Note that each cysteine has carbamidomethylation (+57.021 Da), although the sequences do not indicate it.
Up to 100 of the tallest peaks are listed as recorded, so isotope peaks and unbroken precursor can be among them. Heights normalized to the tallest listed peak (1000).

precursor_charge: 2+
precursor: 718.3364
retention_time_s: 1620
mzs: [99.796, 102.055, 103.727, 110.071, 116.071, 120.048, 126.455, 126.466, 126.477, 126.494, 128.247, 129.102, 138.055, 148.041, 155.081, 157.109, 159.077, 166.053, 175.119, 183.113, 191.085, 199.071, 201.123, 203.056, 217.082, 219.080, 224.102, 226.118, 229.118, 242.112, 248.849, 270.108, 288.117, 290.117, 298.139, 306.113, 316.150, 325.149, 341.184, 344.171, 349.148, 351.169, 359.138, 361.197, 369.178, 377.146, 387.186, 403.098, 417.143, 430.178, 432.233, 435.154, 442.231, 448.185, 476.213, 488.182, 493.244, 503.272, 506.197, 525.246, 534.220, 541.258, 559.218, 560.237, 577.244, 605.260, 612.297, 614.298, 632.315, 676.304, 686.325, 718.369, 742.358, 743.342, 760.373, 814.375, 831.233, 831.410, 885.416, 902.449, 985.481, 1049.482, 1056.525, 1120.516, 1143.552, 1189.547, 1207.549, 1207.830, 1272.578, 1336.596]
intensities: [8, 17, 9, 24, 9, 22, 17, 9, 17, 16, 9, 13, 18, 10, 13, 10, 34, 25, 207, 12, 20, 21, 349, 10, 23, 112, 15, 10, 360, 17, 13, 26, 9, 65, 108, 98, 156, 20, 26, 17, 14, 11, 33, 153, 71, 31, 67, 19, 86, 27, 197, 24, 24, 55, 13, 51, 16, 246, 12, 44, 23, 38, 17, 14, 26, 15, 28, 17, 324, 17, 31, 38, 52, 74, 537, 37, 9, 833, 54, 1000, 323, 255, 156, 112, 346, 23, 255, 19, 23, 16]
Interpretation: VESAM(+15.99)AAQEAAWR
How sure: 0.99
Chemical formula: C60H94N18O21S | Precursor error: +1.5 ppm | Intensity explained: 89% | Bond coverage: 12 of 12 | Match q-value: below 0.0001 | Protein match: MICOS complex subunit MIC60 (SMACR_01581, A0A8S9A589) | Position in protein: 402-414 | Organism: Sordaria macrospora | Precursor neutral mass: 1434.658 Da | Stretches of unproven order: none
Annotation:
ion	m/z
imm(E)	102.055
y1-H2O	157.109
int SA	159.077
y1	175.119
int AM(+15.99)-CO	191.085
int ES-H2O	199.071
a2	201.123
int ES	217.082
int AM(+15.99)	219.080
b2	229.118
int ESA-H2O	270.108
int ESA	288.117
int AM(+15.99)A	290.117
b3-H2O	298.139
int SAM(+15.99)	306.113
b3	316.150
y2-NH3	344.171
y2	361.197
b4-H2O	369.178
int SAM(+15.99)A	377.146
b4	387.186
y3	432.233
int ESAM(+15.99)	435.154
y9-CH4SO++	493.244
y4	503.272
y9++	525.246
b5	534.220
b6-CH4SO	541.258
b6	605.260
b7-CH4SO	612.297
y5-H2O	614.298
y5	632.315
b7	676.304
y6-H2O	742.358
y6-NH3	743.342
y6	760.373
y7-NH3	814.375
y7	831.410
y8-NH3	885.416
y8	902.449
y9-CH4SO	985.481
y9	1049.482
y10-CH4SO	1056.525
y10	1120.516
y11-CH4SO	1143.552
y11-H2O	1189.547
y11	1207.549
y12	1336.596

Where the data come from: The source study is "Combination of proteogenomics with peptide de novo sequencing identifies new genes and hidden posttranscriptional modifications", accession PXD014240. The biological material was derived from Sordaria macrospora. Experimental condition: strain: R19027 (wild type); genotype: wild type; genome: PRJNA391581; material: mycelium; time: 7 days; medium: BMM liquid medium; method: trypsin digestion, pH 8. The peptides result from digestion with trypsin.